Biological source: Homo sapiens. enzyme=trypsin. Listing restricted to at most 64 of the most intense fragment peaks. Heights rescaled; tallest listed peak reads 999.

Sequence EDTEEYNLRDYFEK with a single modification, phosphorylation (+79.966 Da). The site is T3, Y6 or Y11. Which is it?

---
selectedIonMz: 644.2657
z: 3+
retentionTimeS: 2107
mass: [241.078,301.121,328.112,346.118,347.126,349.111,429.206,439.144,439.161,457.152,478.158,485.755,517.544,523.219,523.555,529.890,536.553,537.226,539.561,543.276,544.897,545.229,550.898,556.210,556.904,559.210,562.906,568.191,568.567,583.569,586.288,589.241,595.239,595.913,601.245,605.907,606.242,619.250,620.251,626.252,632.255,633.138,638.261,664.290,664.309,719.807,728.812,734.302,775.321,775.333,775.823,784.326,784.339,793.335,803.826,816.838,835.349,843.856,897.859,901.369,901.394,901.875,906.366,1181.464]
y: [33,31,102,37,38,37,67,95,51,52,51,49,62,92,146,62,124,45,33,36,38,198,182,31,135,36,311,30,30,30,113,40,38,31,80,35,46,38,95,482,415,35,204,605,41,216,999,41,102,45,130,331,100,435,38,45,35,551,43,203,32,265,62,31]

The assignment to Y6 agrees with y9(2+) at 664.290, y10(2+) at 728.812 and y11(2+) at 793.335, while the assignment to T3 does not. Ion(s) y7(2+) at 485.755 and y4 at 586.288: match for Y6, no match for Y11. The position is Y6, as in EDTEEY(ph)NLRDYFEK.

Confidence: 0.99
Peak annotations: b3-H2O (328.112) | y7(2+) (485.755) | y12(3+) (562.906) | y4 (586.288) | y13(3+) (601.245) | parent-H2O(3+) (638.261) | y9(2+) (664.290) | y10-H2O(2+) (719.807) | y10(2+) (728.812) | y11-H2O(2+) (784.326) | y11(2+) (793.335) | y12-NH3(2+) (835.349) | y12(2+) (843.856) | y13(2+) (901.369) | y13(2+) M+1 (901.875)